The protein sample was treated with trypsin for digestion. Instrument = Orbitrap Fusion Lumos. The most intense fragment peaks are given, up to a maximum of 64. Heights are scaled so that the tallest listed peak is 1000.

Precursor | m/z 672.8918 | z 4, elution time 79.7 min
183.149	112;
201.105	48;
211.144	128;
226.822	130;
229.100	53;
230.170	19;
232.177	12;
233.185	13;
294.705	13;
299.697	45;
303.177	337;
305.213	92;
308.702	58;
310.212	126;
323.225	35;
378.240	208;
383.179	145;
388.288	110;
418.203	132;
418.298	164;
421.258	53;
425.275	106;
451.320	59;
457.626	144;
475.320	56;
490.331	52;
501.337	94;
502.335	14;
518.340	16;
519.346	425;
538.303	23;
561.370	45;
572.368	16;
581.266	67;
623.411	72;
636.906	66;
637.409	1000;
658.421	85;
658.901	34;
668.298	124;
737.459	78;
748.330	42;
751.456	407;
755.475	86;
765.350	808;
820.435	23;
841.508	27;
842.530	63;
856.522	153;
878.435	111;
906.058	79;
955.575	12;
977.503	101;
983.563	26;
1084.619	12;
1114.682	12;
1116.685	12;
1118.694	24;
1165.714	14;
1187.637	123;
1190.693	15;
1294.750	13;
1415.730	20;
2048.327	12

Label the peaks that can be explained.
303.18 [y3 +GAR], 418.20 [y4 +N(+0.98)], 581.27 [y5 +Y], 668.30 [y6 +S], 765.35 [y7 +P], 383.18 [y7 2+], 878.44 [y8 +I], 977.50 [y9 +V], 1187.64 [y11 +PI], 1415.73 [y13 +PM], 418.30 [b1 +(+304.21)-L], 519.35 [b2 +T], 841.51 [b6], 637.41 [b7 2+ +K(+304.21)], 751.46 [b9 2+ +PM], 856.52 [b11 2+ +PI], 906.06 [b12 2+ +V], 748.33 [y7-NH3], 501.34 [b2-H2O], 183.15 [int(PI-CO)], 201.11 [int(PM-CO)], 211.14 [int(PI)], 229.10 [int(PM)], 310.21 [int(PIV)], 490.33 [int(GK(+304.21))], 538.30 [int(PMPIV)], 561.37 [int(AGK(+304.21))], 658.42 [int(PAGK(+304.21))], 755.48 [int(PPAGK(+304.21))], 305.21 [whole tag]

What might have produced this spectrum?
(+304.21)-LTPPAGK(+304.21)PMPIVIPSYN(+0.98)GAR, probability 99%

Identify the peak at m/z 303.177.
Assignment for m/z 303.177: y3, i.e. the last 3 residues (GAR), charge 1+.

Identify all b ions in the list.
b1, b2, b6, b7, b9, b11 and b12.

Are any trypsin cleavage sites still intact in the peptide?
It has none.

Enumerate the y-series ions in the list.
y3, y4, y5, y6, y7, y8, y9, y11 and y13.